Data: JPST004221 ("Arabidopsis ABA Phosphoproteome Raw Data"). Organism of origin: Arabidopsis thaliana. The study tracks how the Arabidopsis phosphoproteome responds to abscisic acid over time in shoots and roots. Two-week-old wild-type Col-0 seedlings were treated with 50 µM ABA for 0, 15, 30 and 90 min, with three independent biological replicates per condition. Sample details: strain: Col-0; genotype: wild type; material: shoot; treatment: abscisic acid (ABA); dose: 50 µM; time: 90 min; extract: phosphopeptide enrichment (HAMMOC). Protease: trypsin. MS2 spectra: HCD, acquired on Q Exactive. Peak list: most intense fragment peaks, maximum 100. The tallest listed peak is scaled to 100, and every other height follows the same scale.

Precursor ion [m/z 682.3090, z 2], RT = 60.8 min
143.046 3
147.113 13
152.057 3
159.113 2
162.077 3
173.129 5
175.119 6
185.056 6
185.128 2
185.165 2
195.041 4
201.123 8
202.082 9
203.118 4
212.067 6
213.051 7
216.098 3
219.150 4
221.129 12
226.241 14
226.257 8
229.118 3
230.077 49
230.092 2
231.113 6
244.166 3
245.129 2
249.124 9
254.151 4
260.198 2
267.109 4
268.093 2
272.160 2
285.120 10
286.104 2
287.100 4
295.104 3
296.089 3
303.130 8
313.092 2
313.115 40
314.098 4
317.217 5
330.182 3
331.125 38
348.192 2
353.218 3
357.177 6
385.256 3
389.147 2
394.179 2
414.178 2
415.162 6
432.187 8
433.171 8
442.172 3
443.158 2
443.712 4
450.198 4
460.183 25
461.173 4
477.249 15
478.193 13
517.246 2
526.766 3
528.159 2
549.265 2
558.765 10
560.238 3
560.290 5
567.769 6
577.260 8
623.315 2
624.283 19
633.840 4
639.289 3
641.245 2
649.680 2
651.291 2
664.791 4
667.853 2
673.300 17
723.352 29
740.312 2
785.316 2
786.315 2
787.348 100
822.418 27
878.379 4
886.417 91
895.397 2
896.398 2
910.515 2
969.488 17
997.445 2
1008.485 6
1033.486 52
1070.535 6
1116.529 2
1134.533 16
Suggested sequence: DNTFVYM(+15.99)C(+57.02)GLK
Probability: 99%
Formula: C59H90N14O19S2
Error: +6.3 ppm
Intensity explained: 76%
Cleavages seen: 9 of 10
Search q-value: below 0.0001
Stretches of unproven order: D1-N2
Peak identities:
147.113: y_1
202.082: a_2
212.067: b_2-H2O
213.051: b_2-NH3
216.098: int(NT)
221.129: int(TF-CO)
230.077: b_2
231.113: int(TF-H2O)
249.124: int(TF)
260.198: y_2
303.130: a_3
313.115: b_3-H2O
314.098: b_3-NH3
317.217: y_3
330.182: int(TFV-H2O)
331.125: b_3
348.192: int(TFV)
394.179: y_6++
443.712: y_7++
450.198: a_4
460.183: b_4-H2O
477.249: y_4
478.193: b_4
517.246: y_8++
528.159: int(YM(+15.99)C(+57.02)G)
549.265: a_5
558.765: y_9-H2O++
560.238: b_5-NH3
560.290: y_5-CH4SO
567.769: y_9++
577.260: b_5
624.283: y_5
673.300: p-H2O++
723.352: y_6-CH4SO
787.348: y_6
822.418: y_7-CH4SO
886.417: y_7
969.488: y_8-CH4SO
1033.486: y_8
1070.535: y_9-CH4SO
1116.529: y_9-H2O
1134.533: y_9